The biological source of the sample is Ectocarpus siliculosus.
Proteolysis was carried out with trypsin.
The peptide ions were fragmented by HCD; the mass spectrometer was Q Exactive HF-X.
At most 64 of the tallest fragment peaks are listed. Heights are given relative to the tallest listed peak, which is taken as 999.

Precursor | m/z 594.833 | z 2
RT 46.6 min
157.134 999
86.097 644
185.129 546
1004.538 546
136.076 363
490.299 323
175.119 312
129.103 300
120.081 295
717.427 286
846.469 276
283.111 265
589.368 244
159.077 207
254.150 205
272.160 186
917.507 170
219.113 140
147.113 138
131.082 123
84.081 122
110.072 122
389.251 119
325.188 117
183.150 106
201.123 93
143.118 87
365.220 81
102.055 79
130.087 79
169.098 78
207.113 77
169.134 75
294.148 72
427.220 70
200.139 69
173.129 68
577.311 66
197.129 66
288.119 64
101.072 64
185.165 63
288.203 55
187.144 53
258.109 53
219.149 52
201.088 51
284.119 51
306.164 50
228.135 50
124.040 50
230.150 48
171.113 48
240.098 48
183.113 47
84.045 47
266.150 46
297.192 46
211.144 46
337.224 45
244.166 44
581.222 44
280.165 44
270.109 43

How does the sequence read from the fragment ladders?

The precursor at m/z 594.833 with charge 2+ has a neutral mass of 1187.651 Da.

y ladder, read from the C-terminal end, beginning with water plus a proton (19.018):
y1 175.119: +156.101 = R
y2 288.203: +113.084 = L/I
y3 389.251: +101.048 = T
y4 490.299: +101.048 = T
y5 589.368: +99.069 = V
y6 717.427: +128.059 = Q
y7 846.469: +129.042 = E
y8 917.507: +71.038 = A
y9 1004.538: +87.031 = S
Step from the last y ion to MH+: 184.12 = possibly A + L/I (order not shown)

Start at 1.007 (a proton) and follow the b series from the N-terminus:
b2 185.129: +184.122 = possibly A + L/I (order not shown)
b3 272.160: +87.031 = S

The steps fix <184.122>SAEQVTTLR, where a mass stands for residues that they leave open. Any L could be I.

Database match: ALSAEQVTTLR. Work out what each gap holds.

184.122 = AL (calculated 184.121)
The whole peptide comes to 1187.651 Da, against 1187.651 measured.

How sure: confident, 99%
Fragment assignments: 175.119: y1; 288.203: y2; 389.251: y3; 490.299: y4; 589.368: y5; 717.427: y6; 846.469: y7; 917.507: y8; 1004.538: y9; 185.129: b2; 272.160: b3; 254.150: b3-18; 325.188: b4-18; 157.134: a2; 244.166: a3; 131.082: internal SA-28; 159.077: internal SA; 173.129: internal LS-28; 183.113: internal LS-18; 200.139: internal QV-28; 201.088: internal AE; 201.123: internal LS; 228.135: internal QV; 240.098: internal EQ-18; 258.109: internal EQ; 270.109: internal SAE-18; 288.119: internal SAE; 84.045: imm(E-18); 86.097: imm(L/I); 101.072: imm(Q); 102.055: imm(E)